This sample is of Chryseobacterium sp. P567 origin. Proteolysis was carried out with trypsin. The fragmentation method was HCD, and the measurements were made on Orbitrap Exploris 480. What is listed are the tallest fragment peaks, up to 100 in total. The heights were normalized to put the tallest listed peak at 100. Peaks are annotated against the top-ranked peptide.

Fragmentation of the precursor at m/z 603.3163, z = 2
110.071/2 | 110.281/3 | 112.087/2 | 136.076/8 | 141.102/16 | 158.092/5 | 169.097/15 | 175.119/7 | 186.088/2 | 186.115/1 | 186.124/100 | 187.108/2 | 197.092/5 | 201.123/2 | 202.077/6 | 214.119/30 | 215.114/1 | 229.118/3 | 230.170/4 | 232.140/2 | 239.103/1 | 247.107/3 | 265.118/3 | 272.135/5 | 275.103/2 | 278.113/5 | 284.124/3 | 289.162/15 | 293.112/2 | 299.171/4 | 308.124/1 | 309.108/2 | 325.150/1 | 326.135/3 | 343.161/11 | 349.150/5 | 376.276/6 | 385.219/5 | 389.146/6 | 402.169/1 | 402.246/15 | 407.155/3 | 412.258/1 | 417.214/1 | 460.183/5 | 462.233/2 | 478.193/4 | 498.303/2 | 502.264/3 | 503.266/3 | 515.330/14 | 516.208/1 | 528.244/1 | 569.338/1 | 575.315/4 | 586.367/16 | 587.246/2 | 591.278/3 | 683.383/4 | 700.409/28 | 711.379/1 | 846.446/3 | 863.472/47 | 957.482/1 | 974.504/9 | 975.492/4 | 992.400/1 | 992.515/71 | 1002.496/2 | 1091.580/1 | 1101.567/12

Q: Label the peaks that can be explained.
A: y1+ +R = 175.119; y2+ +G = 232.140; y3+ +G = 289.162; y4+ +L = 402.246; y5+ +L = 515.330; y6+ +A = 586.367; y7+ +N = 700.409; y8+ +Y = 863.472; y9+ +E = 992.515; y10+ +V = 1091.580; b2+ +NV = 214.119; b3+ +E = 343.161; y1-NH3+ = 158.092; y2-NH3+ = 215.114; y3-NH3+ = 272.135; y4-NH3+ = 385.219; y5-NH3+ = 498.303; y6-NH3+ = 569.338; y7-NH3+ = 683.383; y8-NH3+ = 846.446; y9-NH3+ = 975.492; b2-NH3+ = 197.092; b3-H2O+ = 325.150; b3-NH3+ = 326.135; a2+ = 186.124; int(NA) = 186.088; int(VE-CO) = 201.123; int(VE) = 229.118; int(EY-CO) = 265.118; int(EY-H2O) = 275.103; int(YN) = 278.113; int(EY) = 293.112; int(NAL) = 299.171; int(YNA) = 349.150; int(EYN-H2O) = 389.146; int(EYN) = 407.155; int(NALL) = 412.258; int(YNAL) = 462.233; int(EYNA) = 478.193; immonium R-NH3 = 112.087; immonium Y = 136.076

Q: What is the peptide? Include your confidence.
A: NVEYNALLGGR
Conf.: 99%
Other possibilities: none close

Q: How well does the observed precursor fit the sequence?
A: Calculation gives m/z 603.3173, hence an error of -1.6 ppm.

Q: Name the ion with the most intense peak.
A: You are looking at a2+ at m/z 186.124, which corresponds to the first 2 residues (NV), charge 1+, minus CO.

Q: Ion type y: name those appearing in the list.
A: y1, y2, y3, y4, y5, y6, y7, y8, y9 and y10.